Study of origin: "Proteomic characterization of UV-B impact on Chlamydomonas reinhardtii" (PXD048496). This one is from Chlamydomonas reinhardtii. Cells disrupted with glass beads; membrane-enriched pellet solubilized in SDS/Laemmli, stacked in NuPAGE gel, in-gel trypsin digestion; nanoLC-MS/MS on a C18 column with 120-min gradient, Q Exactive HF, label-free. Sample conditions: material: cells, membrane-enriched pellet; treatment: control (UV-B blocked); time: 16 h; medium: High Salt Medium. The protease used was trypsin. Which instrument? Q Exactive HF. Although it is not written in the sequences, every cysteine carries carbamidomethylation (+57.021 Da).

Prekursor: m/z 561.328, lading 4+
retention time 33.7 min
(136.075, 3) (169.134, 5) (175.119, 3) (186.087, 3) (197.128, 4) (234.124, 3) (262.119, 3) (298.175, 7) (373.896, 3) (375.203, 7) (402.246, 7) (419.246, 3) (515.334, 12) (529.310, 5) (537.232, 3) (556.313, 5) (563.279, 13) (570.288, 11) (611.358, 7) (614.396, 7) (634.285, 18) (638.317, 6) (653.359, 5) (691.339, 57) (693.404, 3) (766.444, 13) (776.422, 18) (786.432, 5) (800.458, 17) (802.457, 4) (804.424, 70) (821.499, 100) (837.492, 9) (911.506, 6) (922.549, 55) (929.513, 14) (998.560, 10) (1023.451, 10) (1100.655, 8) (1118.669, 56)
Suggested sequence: ANLKEPLATSVPVTPLGRPGPK [strong, 90%]
Elemental formula: C101H172N28O29 | Calculated monoisotopic mass: 2241.2845 Da | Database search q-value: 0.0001 | Source protein: Thioredoxin domain-containing protein (CHLRE_05g243050v5, A0A2K3DSC9) | Residues: 32-53 | Organism: Chlamydomonas reinhardtii | Order not fixed by the main ion series: A1-N2, L3-E5, T9-V11, P12-V13, P15-L16, G17-K22
Explained peaks:
- 169.134: internal VP-CO
- 186.087: b2
- 197.128: internal VP
- 298.175: internal PVT
- 419.246: b8²⁺
- 556.313: b5
- 611.358: y6
- 653.359: b6
- 766.444: b7
- 821.499: y8
- 837.492: b8
- 922.549: y9
- 1100.655: y11-H2O
- 1118.669: y11